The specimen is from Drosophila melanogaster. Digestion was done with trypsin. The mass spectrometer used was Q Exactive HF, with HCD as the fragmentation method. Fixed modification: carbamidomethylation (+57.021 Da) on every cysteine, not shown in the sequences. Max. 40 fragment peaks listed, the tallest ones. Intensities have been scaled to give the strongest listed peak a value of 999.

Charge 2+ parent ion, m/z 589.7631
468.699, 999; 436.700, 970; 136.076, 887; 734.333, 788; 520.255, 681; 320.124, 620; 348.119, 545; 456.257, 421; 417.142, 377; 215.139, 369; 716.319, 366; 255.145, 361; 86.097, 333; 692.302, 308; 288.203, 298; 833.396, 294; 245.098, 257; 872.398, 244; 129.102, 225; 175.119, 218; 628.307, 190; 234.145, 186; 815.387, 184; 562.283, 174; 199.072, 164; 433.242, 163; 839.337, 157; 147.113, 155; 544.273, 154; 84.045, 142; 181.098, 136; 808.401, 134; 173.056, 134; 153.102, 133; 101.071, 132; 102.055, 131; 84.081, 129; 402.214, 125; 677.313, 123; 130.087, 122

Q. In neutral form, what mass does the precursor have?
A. 1177.512 Da, found by subtracting 1.00728 from the m/z and multiplying the difference by 2.

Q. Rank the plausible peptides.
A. LEPM(ox)GDPTM(ox)R
ID confidence: 99%

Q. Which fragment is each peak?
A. 84.045 (imm. E-18) | 86.097 (imm. L/I) | 102.055 (imm. E) | 175.119 (y1) | 215.139 (a2) | 417.142 (internal PM(ox)GD) | 436.700 (y8-64^2) | 456.257 (y4-64) | 468.699 (y8^2) | 520.255 (y4) | 628.307 (y6-64) | 692.302 (y6) | 839.337 (y7) | 872.398 (y8-64)

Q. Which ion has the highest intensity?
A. The ion at m/z 468.699 is y8^2, corresponding to the last 8 residues (PMGDPTMR), charge 2+.

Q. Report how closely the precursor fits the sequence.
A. Theory gives m/z 589.7626; the error is then +0.8 ppm.